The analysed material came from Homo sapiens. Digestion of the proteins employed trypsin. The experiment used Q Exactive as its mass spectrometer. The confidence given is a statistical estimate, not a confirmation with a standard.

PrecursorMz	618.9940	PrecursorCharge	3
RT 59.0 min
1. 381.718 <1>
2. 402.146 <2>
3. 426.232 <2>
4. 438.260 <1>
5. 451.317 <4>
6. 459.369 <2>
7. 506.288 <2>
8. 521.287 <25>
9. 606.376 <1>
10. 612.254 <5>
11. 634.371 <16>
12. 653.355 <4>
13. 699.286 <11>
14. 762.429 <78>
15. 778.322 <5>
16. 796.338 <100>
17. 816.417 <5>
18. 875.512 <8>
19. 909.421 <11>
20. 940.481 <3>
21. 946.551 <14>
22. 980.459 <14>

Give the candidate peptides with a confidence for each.
[+304.2071]-TDIQIALPSGC[+57.0215]YGR [secure, 99%]

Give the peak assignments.
402.146 [PSGC[+57.0215] internal], 521.287 [b2], 606.376 [a3], 612.254 [y5], 634.371 [b3], 699.286 [y6], 762.429 [b4], 778.322 [y7-H2O], 796.338 [y7], 875.512 [b5], 909.421 [y8], 946.551 [b6], 980.459 [y9]